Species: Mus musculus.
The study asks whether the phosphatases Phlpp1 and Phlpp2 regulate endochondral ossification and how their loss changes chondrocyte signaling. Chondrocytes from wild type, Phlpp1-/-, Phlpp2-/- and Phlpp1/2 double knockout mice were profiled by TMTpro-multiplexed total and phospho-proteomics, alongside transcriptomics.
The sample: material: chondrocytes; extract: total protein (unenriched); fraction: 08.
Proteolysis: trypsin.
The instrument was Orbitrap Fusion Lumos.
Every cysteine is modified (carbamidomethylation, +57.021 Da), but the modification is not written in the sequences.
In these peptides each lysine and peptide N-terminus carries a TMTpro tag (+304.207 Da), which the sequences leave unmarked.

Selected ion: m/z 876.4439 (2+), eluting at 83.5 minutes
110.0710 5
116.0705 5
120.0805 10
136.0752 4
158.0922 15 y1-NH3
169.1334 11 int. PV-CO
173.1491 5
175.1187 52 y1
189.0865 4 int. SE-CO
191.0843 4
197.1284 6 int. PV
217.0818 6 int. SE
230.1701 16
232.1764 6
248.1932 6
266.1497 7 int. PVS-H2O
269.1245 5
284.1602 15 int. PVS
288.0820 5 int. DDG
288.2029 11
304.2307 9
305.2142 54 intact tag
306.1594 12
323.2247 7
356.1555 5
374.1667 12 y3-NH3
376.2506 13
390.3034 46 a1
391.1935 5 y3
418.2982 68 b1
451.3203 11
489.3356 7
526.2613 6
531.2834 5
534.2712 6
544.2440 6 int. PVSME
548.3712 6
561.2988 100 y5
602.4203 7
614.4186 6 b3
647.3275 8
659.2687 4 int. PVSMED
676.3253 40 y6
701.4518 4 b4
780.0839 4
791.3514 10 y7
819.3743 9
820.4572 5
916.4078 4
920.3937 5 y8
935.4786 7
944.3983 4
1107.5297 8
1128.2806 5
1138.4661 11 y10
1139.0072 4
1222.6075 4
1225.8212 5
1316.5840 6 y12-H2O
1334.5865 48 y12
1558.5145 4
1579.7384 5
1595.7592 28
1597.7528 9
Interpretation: LPVSMEDDGLSER
P(correct): 99%
Other contenders: none close
Share of listed intensity explained: 66% | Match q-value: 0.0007 | Species: Mus musculus | Precursor neutral mass: 1750.873 Da | Order not shown by the fragments: P2-V3, G9-L10, S11-E12